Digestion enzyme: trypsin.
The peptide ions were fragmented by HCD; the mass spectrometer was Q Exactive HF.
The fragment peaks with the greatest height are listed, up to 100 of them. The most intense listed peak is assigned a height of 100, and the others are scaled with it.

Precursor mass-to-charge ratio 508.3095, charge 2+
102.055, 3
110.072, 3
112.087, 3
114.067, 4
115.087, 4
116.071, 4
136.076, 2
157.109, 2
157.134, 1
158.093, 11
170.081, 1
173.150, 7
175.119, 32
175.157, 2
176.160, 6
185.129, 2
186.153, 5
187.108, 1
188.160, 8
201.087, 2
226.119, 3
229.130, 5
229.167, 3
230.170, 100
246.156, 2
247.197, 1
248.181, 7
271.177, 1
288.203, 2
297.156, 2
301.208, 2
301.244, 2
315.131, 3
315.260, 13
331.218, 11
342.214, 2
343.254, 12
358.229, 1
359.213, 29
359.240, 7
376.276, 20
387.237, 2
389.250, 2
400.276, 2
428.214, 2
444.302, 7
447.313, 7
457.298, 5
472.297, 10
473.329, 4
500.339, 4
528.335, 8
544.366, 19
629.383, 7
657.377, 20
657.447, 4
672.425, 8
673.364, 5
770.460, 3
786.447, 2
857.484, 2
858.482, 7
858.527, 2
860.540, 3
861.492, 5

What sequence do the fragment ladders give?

The precursor has m/z 508.3095 and charge 2+, which gives a neutral mass of 1014.604 Da.

y ions: C-terminus first, starting mass water plus a proton (19.018):
y1 175.119: +156.101 = R
y2 246.156: +71.037 = A
y3 359.240: +113.084 = L/I
y ion 673.364: +314.124 = a gap that fits Q + W (order open)
From: last y ion; to: whole peptide (MH+); difference: 342.25 = L/I with the terminal +229.16

Beginning at a proton (1.007), read the b ions from the N-terminus:
b1 343.254: +342.247 = L/I with the terminal +229.16
b2 400.276: +57.022 = G
b3 457.298: +57.022 = G
b4 528.335: +71.037 = A
b5 657.377: +129.042 = E
b6 770.460: +113.083 = L/I
Between the last b ion and the whole peptide (MH+ - H2O): 227.14 = a gap that fits A + R, or L/I + N, or Q + V (order open)

The spectrum is assigned to [TMT6plex]-LGGAEIAR, calculated mass 1014.602 Da. Telling L from I takes more than these masses.

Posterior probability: 0.99
Interpreted peaks:
- intact tag, 230.170
- y1, 175.119
- b5, 657.377
- a1, 315.260
- b1, 343.254
- y1-17, 158.093
- b4, 528.335
- y3, 359.240
- a5, 629.383
- b3, 457.298
- y2-17, 229.130
- y7, 673.364
- a4, 500.339
- immonium R-17, 112.087
- immonium E, 102.055
- GGAE internal, 315.131
- b6, 770.460
- y2, 246.156
- b2, 400.276
- y1-18, 157.109
- y3-17, 342.214